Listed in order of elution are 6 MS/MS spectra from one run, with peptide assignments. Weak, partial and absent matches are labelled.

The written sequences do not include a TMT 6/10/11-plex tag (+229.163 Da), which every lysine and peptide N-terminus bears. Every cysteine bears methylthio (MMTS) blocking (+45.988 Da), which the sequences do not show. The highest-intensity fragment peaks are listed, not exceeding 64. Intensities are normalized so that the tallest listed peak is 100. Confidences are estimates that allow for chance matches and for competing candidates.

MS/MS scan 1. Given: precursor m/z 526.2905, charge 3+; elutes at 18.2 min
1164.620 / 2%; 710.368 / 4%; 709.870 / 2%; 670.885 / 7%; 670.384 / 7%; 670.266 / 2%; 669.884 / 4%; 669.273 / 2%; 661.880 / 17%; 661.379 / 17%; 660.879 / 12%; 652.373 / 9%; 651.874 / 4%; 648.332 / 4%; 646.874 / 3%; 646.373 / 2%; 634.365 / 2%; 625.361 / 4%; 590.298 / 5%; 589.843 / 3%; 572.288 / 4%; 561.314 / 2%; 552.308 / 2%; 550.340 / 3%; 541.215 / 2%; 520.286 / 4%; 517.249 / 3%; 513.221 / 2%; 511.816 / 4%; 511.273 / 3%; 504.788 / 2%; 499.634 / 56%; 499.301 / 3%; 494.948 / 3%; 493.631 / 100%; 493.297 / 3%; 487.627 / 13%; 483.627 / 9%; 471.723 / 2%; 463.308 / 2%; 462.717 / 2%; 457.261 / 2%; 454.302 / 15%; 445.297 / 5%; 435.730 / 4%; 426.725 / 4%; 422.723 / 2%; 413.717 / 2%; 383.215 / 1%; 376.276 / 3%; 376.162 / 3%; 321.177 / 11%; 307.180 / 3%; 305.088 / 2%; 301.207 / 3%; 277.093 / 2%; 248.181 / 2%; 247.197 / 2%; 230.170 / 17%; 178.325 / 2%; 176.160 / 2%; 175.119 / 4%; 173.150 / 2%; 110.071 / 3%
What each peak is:
intact tag 230.17
b1+ 301.21
y1+ 376.28
y2-H2O+ 445.30
y4++ 454.30
b3-H3PO4+ 457.26
y2+ 463.31
p-H3PO4+++ 493.63
y5++ 511.82
p-H2O+++ 520.29
y3+ 550.34
b7-H3PO4++ 552.31
b4-H3PO4+ 572.29
y7-H3PO4++ 589.84
b4+ 670.27
Top hit: AS(+79.97)SDKSSK (55%); ASS(+79.97)DKSSK (40%)
Localization is not certain.

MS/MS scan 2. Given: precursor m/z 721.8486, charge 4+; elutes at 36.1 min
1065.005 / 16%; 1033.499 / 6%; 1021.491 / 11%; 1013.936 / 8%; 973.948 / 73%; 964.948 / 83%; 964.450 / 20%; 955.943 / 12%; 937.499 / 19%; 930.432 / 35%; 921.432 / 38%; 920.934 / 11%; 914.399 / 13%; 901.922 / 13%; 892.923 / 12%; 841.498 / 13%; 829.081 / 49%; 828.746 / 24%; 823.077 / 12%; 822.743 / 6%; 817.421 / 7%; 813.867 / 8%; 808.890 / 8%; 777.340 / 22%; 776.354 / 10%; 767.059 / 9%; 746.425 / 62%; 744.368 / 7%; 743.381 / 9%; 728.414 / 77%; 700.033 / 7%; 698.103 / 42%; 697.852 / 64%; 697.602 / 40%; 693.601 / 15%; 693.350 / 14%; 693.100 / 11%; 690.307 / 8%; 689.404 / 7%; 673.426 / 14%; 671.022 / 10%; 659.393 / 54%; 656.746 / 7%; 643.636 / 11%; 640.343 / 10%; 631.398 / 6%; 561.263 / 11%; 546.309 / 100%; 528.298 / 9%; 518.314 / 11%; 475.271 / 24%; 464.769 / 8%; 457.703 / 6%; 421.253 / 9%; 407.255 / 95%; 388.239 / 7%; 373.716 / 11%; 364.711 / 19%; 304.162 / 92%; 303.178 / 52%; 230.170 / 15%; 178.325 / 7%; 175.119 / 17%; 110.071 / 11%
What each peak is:
imm. H 110.07
y1+ 175.12
intact tag 230.17
y2+ 303.18
b2+ 388.24
b3+ 475.27
a4+ 518.31
b4-H2O+ 528.30
b4+ 546.31
a5+ 631.40
b5+ 659.39
b6-H2O+ 728.41
b6+ 746.43
y7+ 776.35
b7-H2O+ 841.50
y15-H3PO4++ 920.93
b15-H3PO4++ 937.50
y16-H3PO4++ 964.45
Top hit: SASALSISGGEEKS(+79.97)EHSEAADQR (75%); SASALSIS(+79.97)GGEEKSEHSEAADQR (20%)
Localization is not certain.

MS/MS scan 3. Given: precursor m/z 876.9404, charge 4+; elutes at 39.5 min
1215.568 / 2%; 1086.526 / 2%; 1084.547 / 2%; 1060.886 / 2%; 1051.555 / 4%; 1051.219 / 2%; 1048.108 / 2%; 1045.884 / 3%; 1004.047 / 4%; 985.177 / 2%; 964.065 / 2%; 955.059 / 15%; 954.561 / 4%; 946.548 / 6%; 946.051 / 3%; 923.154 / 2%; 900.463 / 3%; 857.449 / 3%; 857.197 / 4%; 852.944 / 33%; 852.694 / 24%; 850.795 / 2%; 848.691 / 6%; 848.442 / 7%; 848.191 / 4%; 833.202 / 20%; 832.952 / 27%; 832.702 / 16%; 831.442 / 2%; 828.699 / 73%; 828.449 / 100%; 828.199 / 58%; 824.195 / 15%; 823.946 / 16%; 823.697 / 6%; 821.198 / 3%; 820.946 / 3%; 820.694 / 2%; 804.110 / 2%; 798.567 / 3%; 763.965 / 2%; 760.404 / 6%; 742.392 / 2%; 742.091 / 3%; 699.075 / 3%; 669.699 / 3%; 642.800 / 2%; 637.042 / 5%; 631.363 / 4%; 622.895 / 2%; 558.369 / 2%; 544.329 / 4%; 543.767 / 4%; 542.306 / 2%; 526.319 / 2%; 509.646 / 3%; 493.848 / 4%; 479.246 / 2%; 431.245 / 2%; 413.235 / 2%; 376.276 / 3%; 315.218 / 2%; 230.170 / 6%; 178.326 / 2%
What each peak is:
intact tag 230.17
y3++ 315.22
y1+ 376.28
b3-H2O+ 413.24
b3+ 431.25
y4++ 493.85
b4-H2O+ 526.32
b4+ 544.33
y5++ 558.37
b5+ 631.36
b6-H2O+ 742.39
b6+ 760.40
b7+ 831.44
b8-H3PO4+ 900.46
y13-H3PO4++ 954.56
b10-H3PO4+ 1086.53
b11-H3PO4+ 1215.57
Top hit: GGSISEAS(+79.97)GEESVPLGDRGS(+79.97)QEKPRK (75%); GGSISEAS(+79.97)GEES(+79.97)VPLGDRGSQEKPRK (15%)
Localization is not certain.
Source protein: Junctional sarcoplasmic reticulum protein 1 (Jsrp1, Q3MI48)

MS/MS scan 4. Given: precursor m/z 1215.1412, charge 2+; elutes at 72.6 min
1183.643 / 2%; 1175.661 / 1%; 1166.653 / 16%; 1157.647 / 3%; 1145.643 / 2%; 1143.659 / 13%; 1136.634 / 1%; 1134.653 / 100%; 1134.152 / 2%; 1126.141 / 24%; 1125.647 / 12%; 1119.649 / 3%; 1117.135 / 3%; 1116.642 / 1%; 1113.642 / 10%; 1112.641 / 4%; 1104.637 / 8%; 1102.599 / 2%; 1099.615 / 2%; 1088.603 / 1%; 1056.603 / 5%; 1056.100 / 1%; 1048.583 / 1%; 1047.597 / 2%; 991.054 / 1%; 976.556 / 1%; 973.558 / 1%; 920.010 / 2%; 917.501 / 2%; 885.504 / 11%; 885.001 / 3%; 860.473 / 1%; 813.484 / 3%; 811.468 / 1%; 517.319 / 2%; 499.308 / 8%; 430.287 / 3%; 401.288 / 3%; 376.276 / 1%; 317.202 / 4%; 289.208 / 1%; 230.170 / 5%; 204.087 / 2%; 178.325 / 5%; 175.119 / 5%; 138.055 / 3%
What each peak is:
y1+ 175.12
intact tag 230.17
a1+ 289.21
b1+ 317.20
y3+ 401.29
b2+ 430.29
b3-H3PO4+ 499.31
y7+ 813.48
b6-H3PO4+ 860.47
b7-H3PO4+ 973.56
b8-H3PO4+ 1102.60
Top hit: SLS(+79.97)PTYIELM(+15.99)RPVSELIR (45%); SLSPT(+79.97)YIELM(+15.99)RPVSELIR (40%)
Localization is not certain.
Source protein: Titin (Ttn, A2ASS6)

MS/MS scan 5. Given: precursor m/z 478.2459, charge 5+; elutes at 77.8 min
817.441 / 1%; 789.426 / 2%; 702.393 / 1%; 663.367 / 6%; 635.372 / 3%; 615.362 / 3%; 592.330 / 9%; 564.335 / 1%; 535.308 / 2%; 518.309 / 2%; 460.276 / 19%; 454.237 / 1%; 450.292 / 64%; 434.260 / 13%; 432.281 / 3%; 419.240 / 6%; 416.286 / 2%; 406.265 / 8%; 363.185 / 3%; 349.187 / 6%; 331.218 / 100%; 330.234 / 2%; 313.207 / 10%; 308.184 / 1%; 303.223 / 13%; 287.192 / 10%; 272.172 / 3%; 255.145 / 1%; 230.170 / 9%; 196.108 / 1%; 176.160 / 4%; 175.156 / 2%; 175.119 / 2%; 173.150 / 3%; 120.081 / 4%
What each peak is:
imm. F 120.08
y1+ 175.12
intact tag 230.17
y2-NH3+ 255.15
y2+ 272.17
a1+ 303.22
y5++ 308.18
b1+ 331.22
y3+ 419.24
a2+ 450.29
b2-H2O+ 460.28
y4+ 518.31
b3+ 535.31
a4+ 564.34
b4+ 592.33
y5+ 615.36
a5+ 635.37
b5+ 663.37
y6+ 702.39
y7+ 789.43
b7+ 817.44
Top hit: TFGGAPGFSLGS(+79.97)PLSSPVFPR (80%); TFGGAPGFS(+79.97)LGSPLSSPVFPR (15%)
Localization is not certain.
Source protein: Desmin (Des, P31001)

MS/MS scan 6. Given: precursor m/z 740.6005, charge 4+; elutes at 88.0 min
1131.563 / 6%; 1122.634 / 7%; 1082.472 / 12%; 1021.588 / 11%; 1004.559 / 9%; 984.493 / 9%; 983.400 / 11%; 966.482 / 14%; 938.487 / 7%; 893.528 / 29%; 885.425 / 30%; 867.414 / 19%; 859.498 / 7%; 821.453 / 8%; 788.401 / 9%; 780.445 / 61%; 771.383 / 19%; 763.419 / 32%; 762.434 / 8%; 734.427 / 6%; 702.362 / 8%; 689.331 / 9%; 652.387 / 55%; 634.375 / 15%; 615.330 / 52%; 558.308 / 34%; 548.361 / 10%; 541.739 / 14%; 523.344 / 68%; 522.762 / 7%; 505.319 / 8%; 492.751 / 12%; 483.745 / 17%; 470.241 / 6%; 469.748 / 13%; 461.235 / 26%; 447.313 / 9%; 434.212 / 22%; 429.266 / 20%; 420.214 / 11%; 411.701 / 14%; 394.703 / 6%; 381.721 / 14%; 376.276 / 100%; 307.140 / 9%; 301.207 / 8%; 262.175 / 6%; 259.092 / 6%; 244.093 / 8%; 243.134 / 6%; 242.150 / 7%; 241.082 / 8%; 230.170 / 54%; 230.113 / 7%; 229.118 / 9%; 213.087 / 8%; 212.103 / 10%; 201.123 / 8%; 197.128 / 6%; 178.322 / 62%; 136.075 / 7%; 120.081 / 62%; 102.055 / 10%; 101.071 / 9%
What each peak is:
imm. Q 101.07
imm. E 102.06
imm. F 120.08
int. QT-H2O 212.10
int. QT 230.11
intact tag 230.17
int. QI 242.15
int. DQ 244.09
y2++ 262.18
b1+ 301.21
y1+ 376.28
y4-H2O++ 381.72
b3+ 429.27
y2+ 523.34
b4+ 558.31
b5+ 615.33
y3-H2O+ 634.38
y3+ 652.39
b6+ 702.36
y4-H2O+ 762.43
y4-NH3+ 763.42
b7-H3PO4+ 771.38
y4+ 780.45
b8-H3PO4+ 885.43
y5+ 893.53
b8+ 983.40
b9-H3PO4+ 984.49
y6-NH3+ 1004.56
y6+ 1021.59
b9+ 1082.47
y7+ 1122.63
b10-H3PO4+ 1131.56
Top hit: AGAEGSS(+79.97)NVFSMFDQTQIQEFK (85%); AGAEGS(+79.97)SNVFSMFDQTQIQEFK (5%)
Localization is not certain.
Mass error: -5.0 ppm
Source protein: Myosin regulatory light chain 11 (Myl11, P97457)

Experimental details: The sample was sourced from Mus musculus. Experimental condition: strain: C57BL/6J; material: quadriceps muscle; extract: TiO2 phosphopeptide enrichment (acetyl-lysine flow-through); sex: male; mixed groups: young, aged, aged + Corylin, pooled reference. enzyme=trypsin. Spectrometer: Orbitrap Fusion Lumos.